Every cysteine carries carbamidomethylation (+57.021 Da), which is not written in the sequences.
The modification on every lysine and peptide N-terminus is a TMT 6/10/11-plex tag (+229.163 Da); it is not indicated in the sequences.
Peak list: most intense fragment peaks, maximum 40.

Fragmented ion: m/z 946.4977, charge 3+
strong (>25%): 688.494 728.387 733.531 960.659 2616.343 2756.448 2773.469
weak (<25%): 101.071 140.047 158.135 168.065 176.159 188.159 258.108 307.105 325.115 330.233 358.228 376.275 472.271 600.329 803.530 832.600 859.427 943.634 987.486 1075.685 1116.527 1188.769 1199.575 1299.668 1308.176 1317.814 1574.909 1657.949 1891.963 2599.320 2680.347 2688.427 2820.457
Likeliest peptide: QNQQMQEM(+15.99)QEELDQVKK
ID confidence: confident
Mods: oxidation on M8 | Formula: C110[13C]12H204N29[15N]3O40S2 | Error: +1.6 ppm | Bond coverage: 15 of 16 | Species: Nematostella vectensis | Observed mass: 2836.471 Da | Order not shown by the fragments: Q9-E10
Identified fragments: 376.275 -> y1, 733.531 -> y2, 832.600 -> y3, 960.659 -> y4, 1075.685 -> y5, 1188.769 -> y6, 1317.814 -> y7, 1574.909 -> y9, 358.228 -> b1, 472.271 -> b2, 600.329 -> b3, 728.387 -> b4, 859.427 -> b5, 987.486 -> b6, 1116.527 -> b7, 943.634 -> y4-NH3, 1657.949 -> y10-CH4SO, 330.233 -> a1, 258.108 -> int QE, 101.071 -> imm Q

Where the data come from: The sample originates from Nematostella vectensis. Recorded for this sample: material: decellularized mesoglea (extracellular matrix). Proteolysis was carried out with trypsin. Source instrument: Q Exactive.